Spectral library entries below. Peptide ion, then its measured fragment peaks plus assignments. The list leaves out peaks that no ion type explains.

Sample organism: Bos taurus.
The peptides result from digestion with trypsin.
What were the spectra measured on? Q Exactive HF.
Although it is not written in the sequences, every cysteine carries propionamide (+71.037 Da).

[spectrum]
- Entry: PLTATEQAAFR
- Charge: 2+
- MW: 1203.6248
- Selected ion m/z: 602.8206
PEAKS
86.097  10000 Imm-L/I
183.149  9725 a2
994.500  7522 y9
175.119  4182 y1
822.409  3988 y7
211.144  3566 b2
893.452  3485 y8
101.071  3105 Imm-Q
1107.579  2148 y10
102.055  2133 Imm-E
84.045  1926 Imm-E-H2O
592.319  1894 y5
312.190  1307 b3
Confidence: 99%

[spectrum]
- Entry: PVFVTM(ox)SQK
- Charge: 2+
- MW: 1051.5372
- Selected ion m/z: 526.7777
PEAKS
169.134  10000 a2
197.129  4893 b2
856.424  3433 y7
792.425  2566 y7-CH4SO
344.197  1288 b3
610.287  1272 y5
709.353  1141 y6
129.102  706 y1-H2O
546.289  626 y5-CH4SO
120.081  589 Imm-F
955.482  567 y8
362.202  546 y3
219.149  509 internal VF-CO
147.112  426 y1
891.486  363 y8-CH4SO
445.241  330 y4-CH4SO
509.234  324 y4
84.081  300 Imm-K-NH3
247.143  298 internal VF
130.086  278 y1-NH3
415.271  239 a4
443.264  225 b4
838.404  205 y7-H2O
101.071  134 Imm-Q
Confidence: 99%

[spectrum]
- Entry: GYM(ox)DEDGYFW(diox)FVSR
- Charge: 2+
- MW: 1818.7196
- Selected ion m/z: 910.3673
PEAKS
1093.511  10000 y8
873.426  7749 y6
1208.546  6235 y9
262.152  4622 y2
175.119  4458 y1
136.076  4199 Imm-Y
193.098  3989 a2
1337.602  3984 y10
221.093  3564 b2
263.070  3347 internal M(ox)D
709.335  3269 y5-NH3
1452.618  3250 y11
726.354  3118 y5
508.291  2798 y4
1036.491  2720 y7
361.219  2717 y3
392.112  1698 internal M(ox)DE
1319.582  1617 y10-H2O
Confidence: 90%

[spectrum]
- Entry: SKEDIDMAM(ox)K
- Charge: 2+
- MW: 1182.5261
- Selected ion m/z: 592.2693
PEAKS
129.102  10000 y1-H2O
216.134  3838 b2
904.411  2114 y8-CH4SO
968.406  2040 y8
84.081  1741 Imm-K-NH3
560.272  1466 precursor-CH4SO++
496.224  1243 y4
839.356  1162 y7
294.148  1047 y2
724.332  1016 y6
345.175  1011 b3
147.113  964 y1
583.265  924 precursor-H2O++
611.250  907 y5
198.123  818 b2-H2O
460.203  674 b4
365.186  623 y3
547.254  607 y5-CH4SO
432.225  585 y4-CH4SO
327.163  533 b3-H2O
573.289  520 b5
86.097  450 Imm-L/I
130.086  449 y1-NH3
230.149  432 y2-CH4SO
516.751  387 y9-CH4SO++
199.107  364 b2-NH3
548.752  357 y9++
Confidence: 99%

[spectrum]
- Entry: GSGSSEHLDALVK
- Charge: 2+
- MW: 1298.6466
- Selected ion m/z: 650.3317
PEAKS
147.113  10000 y1
130.086  6420 y1-NH3
1054.476  6404 b11
129.103  6084 y1-H2O
246.181  4556 y2
941.392  4451 b10
641.323  3045 precursor-H2O++
1153.550  2945 b12
430.301  2903 y4
658.411  2869 y6
795.472  2618 y7
578.297  2433 y11++
184.072  2209 b3-H2O
545.334  2017 y5
506.277  1982 y9++
1011.546  1714 y9
549.795  1705 y10++
642.254  1585 b7
398.240  1547 y7++
145.061  1528 b2
110.071  1487 Imm-H
755.330  1457 b8
621.818  1348 y12++
870.364  1339 b9
1036.455  1162 b11-H2O
Confidence: 99%